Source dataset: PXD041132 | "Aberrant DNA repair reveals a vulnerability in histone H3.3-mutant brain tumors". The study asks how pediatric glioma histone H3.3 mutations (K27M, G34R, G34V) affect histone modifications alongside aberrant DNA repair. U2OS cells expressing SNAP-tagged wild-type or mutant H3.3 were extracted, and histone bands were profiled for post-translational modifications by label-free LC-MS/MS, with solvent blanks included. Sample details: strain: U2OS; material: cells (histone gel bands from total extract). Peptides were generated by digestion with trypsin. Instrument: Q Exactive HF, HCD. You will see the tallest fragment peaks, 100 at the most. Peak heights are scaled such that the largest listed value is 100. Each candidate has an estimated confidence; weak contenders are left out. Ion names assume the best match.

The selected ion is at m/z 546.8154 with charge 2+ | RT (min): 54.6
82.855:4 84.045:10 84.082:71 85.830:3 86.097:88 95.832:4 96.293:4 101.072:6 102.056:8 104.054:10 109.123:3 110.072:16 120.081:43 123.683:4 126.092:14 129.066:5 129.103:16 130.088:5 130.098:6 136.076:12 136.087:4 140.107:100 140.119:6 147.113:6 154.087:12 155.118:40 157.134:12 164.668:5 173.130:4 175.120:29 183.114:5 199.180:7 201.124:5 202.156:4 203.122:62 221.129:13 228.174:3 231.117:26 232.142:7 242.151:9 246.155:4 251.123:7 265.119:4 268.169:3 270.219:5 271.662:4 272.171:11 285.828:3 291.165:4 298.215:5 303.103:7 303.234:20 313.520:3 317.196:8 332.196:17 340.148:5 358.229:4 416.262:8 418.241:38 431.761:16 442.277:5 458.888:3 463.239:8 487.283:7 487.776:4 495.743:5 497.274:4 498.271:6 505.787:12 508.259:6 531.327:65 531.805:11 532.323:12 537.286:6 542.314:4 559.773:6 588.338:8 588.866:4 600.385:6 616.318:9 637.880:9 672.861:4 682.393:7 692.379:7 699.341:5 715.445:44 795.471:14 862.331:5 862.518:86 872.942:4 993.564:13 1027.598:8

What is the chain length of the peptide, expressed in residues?
Length: 9 residues.

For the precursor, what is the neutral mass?
Subtract 1.00728 from the m/z and multiply the result by 2: 1091.616 Da.

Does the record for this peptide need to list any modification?
Yes. On the peptide: propionylation on K4.

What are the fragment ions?
246.155: y2 +RA | 317.196: y3 +A | 418.241: y4 +T | 531.327: y5 +I | 715.445: y6 +K[Propionyl] | 358.229: y6^2 | 862.518: y7 +F | 431.761: y7^2 | 993.564: y8 +M | 497.274: y8^2 | 231.117: b2 +VM | 203.122: a2 | 270.219: int(K[Propionyl]I-28) | 298.215: int(K[Propionyl]I) | 332.196: int(FK[Propionyl]) | 442.277: int(ITAR) | 463.239: int(MFK[Propionyl]) | 86.097: L/I immonium | 104.054: M immonium | 120.081: F immonium

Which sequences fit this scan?
* VMFK[Propionyl]ITARA - 90%

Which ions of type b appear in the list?
b2.

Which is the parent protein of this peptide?
Sodium/potassium-transporting ATPase subunit beta-3 (ATP1B3, P54709), residues 271 to 279.